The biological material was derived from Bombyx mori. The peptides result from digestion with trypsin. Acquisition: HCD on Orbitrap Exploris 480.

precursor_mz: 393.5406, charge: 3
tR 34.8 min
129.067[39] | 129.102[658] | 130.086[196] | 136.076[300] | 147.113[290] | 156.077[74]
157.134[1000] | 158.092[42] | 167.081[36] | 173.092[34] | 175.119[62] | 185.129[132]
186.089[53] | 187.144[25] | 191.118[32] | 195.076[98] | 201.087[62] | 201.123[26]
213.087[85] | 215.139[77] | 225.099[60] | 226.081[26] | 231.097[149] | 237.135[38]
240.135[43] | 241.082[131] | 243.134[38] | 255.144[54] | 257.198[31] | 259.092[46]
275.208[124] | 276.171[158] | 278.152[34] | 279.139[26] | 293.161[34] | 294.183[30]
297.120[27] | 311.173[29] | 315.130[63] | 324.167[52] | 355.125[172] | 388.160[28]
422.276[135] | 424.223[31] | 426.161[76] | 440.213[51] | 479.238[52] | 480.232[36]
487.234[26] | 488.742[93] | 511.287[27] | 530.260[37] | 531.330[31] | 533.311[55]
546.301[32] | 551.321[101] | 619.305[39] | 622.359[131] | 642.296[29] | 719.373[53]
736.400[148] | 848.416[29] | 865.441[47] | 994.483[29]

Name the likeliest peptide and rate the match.
AIEENAEFKK [99%]

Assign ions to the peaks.
ion	m/z
y(1)	147.113
y(2)	275.208
y(3)	422.276
y(4)	551.321
y(5)	622.359
y(6)	736.400
y(7)	865.441
y(8)	994.483
b(2)	185.129
y(1)-H2O	129.102
y(1)-NH3	130.086
y(2)-H2O	257.198
y(4)-H2O	533.311
y(6)-NH3	719.373
y(7)-NH3	848.416
y(7)-H2O(2+)	424.223
y(8)-H2O(2+)	488.742
a(2)	157.134
int NA-CO	158.092
int AE-CO	173.092
int NA	186.089
int AE	201.087
int IE-CO	215.139
int EE-CO	231.097
int EE-H2O	241.082
int IE	243.134
int EE	259.092
int FK	276.171
int ENA-H2O	297.120
int ENA	315.130